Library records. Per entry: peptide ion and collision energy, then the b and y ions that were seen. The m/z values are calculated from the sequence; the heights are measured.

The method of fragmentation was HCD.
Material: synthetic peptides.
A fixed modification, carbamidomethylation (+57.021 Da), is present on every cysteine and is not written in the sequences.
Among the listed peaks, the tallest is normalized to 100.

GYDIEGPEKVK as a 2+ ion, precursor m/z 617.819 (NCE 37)
ion 147.113: 13 = y1
ion 221.092: 60 = b2
ion 246.181: 9 = y2
ion 329.200: 2 = y6++
ion 336.119: 100 = b3
ion 374.276: 18 = y3
ion 393.721: 1 = y7++
ion 449.203: 3 = b4
ion 450.263: 3 = y8++
ion 503.319: 2 = y4
ion 507.777: 4 = y9++
ion 578.246: 1 = b5
ion 600.372: 17 = y5
ion 657.393: 64 = y6
ion 786.436: 43 = y7
ion 899.520: 15 = y8
ion 1014.547: 23 = y9
ion 1088.526: 1 = b10

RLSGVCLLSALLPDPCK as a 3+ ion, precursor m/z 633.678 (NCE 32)
ion 147.113: 12 = y1
ion 307.143: 7 = y2
ion 308.642: 8 = y5++
ion 337.176: 16 = b6++
ion 365.184: 3 = y6++
ion 393.718: 20 = b7++
ion 404.196: 97 = y3
ion 414.246: 3 = b4
ion 450.260: 14 = b8++
ion 493.776: 10 = b9++
ion 513.314: 16 = b5
ion 519.223: 6 = y4
ion 529.295: 4 = b10++
ion 616.276: 100 = y5
ion 673.345: 36 = b6
ion 729.360: 35 = y6
ion 786.429: 48 = b7
ion 842.444: 21 = y7
ion 899.513: 13 = b8
ion 913.481: 10 = y8
ion 986.545: 4 = b9
ion 1000.513: 30 = y9
ion 1057.582: 28 = b10
ion 1113.597: 5 = y10
ion 1170.666: 18 = b11
ion 1283.750: 3 = b12

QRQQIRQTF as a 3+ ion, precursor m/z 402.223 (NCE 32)
ion 166.086: 100 = y1
ion 207.116: 5 = b3++
ion 267.134: 14 = y2
ion 271.146: 6 = b4++
ion 405.738: 85 = b6++
ion 413.226: 45 = b3
ion 460.751: 10 = y7++
ion 469.768: 65 = b7++
ion 520.291: 81 = b8++
ion 538.802: 27 = y8++
ion 541.284: 36 = b4
ion 551.294: 58 = y4
ion 654.368: 14 = b5
ion 664.378: 24 = y5
ion 792.436: 7 = y6
ion 920.495: 5 = y7

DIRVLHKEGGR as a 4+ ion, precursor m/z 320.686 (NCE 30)
ion 175.119: 42 = y1
ion 193.113: 8 = b3++
ion 228.458: 5 = y6+++
ion 229.118: 2 = b2
ion 232.140: 11 = y2
ion 273.653: 15 = y5++
ion 289.162: 57 = y3
ion 342.183: 81 = y6++
ion 351.209: 31 = y9+++
ion 385.219: 40 = b3
ion 388.904: 14 = y10+++
ion 398.725: 9 = y7++
ion 418.204: 100 = y4
ion 448.259: 3 = y8++
ion 484.288: 11 = b4
ion 546.299: 70 = y5
ion 683.358: 3 = y6

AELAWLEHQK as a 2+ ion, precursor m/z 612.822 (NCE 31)
ion 147.113: 8 = y1
ion 201.087: 100 = b2
ion 275.171: 10 = y2
ion 314.171: 58 = b3
ion 385.208: 18 = b4
ion 412.230: 40 = y3
ion 420.722: 21 = y6++
ion 456.240: 13 = y7++
ion 512.782: 26 = y8++
ion 541.273: 30 = y4
ion 571.287: 8 = b5
ion 577.304: 4 = y9++
ion 654.357: 52 = y5
ion 684.372: 3 = b6
ion 840.436: 77 = y6
ion 911.473: 66 = y7
ion 950.473: 3 = b8
ion 1024.557: 27 = y8
ion 1078.532: 3 = b9

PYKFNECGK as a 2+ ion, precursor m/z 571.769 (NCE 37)
ion 147.113: 18 = y1
ion 204.134: 22 = y2
ion 261.123: 22 = b2
ion 364.165: 48 = y3
ion 389.218: 3 = b3
ion 441.711: 17 = y7++
ion 493.208: 22 = y4
ion 523.242: 8 = y8++
ion 536.287: 8 = b4
ion 607.250: 37 = y5
ion 754.319: 100 = y6
ion 882.414: 75 = y7
ion 1045.477: 39 = y8

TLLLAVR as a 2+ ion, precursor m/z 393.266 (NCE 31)
ion 175.119: 10 = y1
ion 215.139: 31 = b2
ion 345.224: 18 = y3
ion 458.309: 44 = y4
ion 571.393: 100 = y5
ion 684.477: 4 = y6

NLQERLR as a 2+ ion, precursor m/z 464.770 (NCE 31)
ion 175.119: 100 = y1
ion 228.134: 44 = b2
ion 287.177: 5 = y4++
ion 288.203: 27 = y2
ion 351.206: 22 = y5++
ion 356.193: 22 = b3
ion 407.748: 44 = y6++
ion 444.304: 27 = y3
ion 485.235: 6 = b4
ion 573.347: 19 = y4
ion 641.337: 46 = b5
ion 754.421: 30 = b6
ion 814.489: 2 = y6

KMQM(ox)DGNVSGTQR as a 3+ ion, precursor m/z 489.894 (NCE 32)
ion 175.119: 12 = y1
ion 260.143: 5 = b2
ion 274.643: 2 = y5++
ion 303.178: 5 = y2
ion 325.635: 3 = b5++
ion 388.201: 7 = b3
ion 404.225: 7 = y3
ion 411.168: 1 = b7++
ion 460.702: 5 = b8++
ion 461.247: 54 = y4
ion 535.237: 4 = b4
ion 548.279: 100 = y5
ion 647.347: 11 = y6
ion 650.264: 7 = b5
ion 707.285: 5 = b6
ion 761.390: 1 = y7
ion 821.328: 30 = b7